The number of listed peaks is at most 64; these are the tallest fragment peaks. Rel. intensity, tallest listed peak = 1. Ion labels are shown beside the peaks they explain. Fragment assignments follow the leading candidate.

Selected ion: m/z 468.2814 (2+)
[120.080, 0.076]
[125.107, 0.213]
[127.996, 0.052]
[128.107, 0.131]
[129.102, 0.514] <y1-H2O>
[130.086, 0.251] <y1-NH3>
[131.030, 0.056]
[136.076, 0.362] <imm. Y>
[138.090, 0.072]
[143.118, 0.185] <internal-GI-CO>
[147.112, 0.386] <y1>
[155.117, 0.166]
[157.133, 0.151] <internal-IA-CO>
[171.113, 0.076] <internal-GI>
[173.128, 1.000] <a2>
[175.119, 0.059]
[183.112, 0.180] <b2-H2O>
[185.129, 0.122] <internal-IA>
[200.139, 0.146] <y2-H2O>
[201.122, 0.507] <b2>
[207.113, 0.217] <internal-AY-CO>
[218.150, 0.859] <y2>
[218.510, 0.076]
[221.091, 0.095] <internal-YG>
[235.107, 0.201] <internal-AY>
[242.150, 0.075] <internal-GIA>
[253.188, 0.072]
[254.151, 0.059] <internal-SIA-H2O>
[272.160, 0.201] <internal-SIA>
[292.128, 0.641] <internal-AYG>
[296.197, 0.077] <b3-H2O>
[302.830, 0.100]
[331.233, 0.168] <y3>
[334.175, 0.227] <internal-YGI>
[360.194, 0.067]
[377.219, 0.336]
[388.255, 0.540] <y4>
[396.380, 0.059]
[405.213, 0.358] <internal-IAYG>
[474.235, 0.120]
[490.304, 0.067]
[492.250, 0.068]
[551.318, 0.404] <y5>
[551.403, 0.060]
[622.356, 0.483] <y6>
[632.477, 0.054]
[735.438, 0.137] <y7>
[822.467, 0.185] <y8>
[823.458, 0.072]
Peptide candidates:
#1 LSIAYGIAK, 99%
Modifications: none
Calculated mass: 934.5488 Da
Precursor error: -0.6 ppm
Explained intensity: 82%
Backbone bonds with an ion: 8 of 8
Source protein: Enoyl-[acyl-carrier-protein] reductase [NADH] (fabI, B4EWL3)
Position in protein: 18-26
Organism: Proteus mirabilis
Precursor neutral mass: 934.548 Da
Stretches of unproven order: none

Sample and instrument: Organisms in this study: Candida albicans and Proteus mirabilis HI4320. Conditions of this sample: strain: HI4320; medium: KBM cell culture medium; treatment: none (unconditioned medium); time: 5 h. Cleavage enzyme: trypsin. For these measurements the instrument was Q Exactive HF.